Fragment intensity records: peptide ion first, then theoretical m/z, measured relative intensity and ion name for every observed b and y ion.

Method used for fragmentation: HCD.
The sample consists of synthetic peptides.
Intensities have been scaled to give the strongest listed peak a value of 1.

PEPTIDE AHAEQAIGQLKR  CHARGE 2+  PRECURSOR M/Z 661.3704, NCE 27
175.119:0.210 <y1>
209.103:0.980 <b2>
280.140:0.420 <b3>
303.214:0.090 <y2>
409.183:0.230 <b4>
416.298:0.070 <y3>
537.242:0.160 <b5>
557.322:0.340 <y10^2>
601.378:0.400 <y5>
608.279:0.250 <b6>
625.852:0.400 <y11^2>
714.462:0.240 <y6>
721.363:0.200 <b7>
785.499:0.300 <y7>
906.443:0.050 <b9>
913.558:0.310 <y8>
1019.527:0.070 <b10>
1042.600:0.470 <y9>
1113.637:1.000 <y10>
1147.622:0.110 <b11>

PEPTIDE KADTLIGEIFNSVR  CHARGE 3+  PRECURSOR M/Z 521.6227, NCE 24
175.119:0.030 <y1>
265.153:0.020 <b5^2>
274.187:0.030 <y2>
311.669:0.160 <y5^2>
321.695:0.020 <b6^2>
350.205:0.040 <b7^2>
361.219:0.150 <y3>
368.211:0.100 <y6^2>
414.727:0.070 <b8^2>
471.269:0.020 <b9^2>
475.262:0.490 <y4>
517.785:0.020 <y9^2>
529.298:0.260 <b5>
622.331:1.000 <y5>
642.382:0.280 <b6>
699.404:0.140 <b7>
735.415:0.230 <y6>
828.446:0.770 <b8>
864.457:0.030 <y7>
921.479:0.150 <y8>
941.530:0.330 <b9>
1088.599:0.010 <b10>

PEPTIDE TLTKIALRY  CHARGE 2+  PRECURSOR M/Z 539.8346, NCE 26
182.081:0.150 <y1>
215.139:0.470 <b2>
316.187:0.180 <b3>
338.182:0.060 <y2>
382.245:0.150 <y6^2>
432.769:0.990 <y7^2>
444.282:0.090 <b4>
449.298:0.390 <b8^2>
451.266:0.120 <y3>
489.311:0.130 <y8^2>
522.303:0.500 <y4>
557.366:0.160 <b5>
628.403:0.060 <b6>
635.388:0.990 <y5>
741.487:0.040 <b7>
763.482:0.420 <y6>
864.530:1.000 <y7>

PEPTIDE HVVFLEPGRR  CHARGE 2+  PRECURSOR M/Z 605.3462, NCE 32
175.119:0.720 <y1>
237.135:1.000 <b2>
336.203:0.300 <b3>
483.271:0.100 <b4>
485.294:0.650 <y4>
487.283:0.160 <y8^2>
536.817:0.180 <y9^2>
614.337:0.130 <y5>
725.398:0.350 <b6>
727.421:0.140 <y6>
874.489:0.290 <y7>
973.558:0.630 <y8>
1035.573:0.280 <b9>
1072.626:0.110 <y9>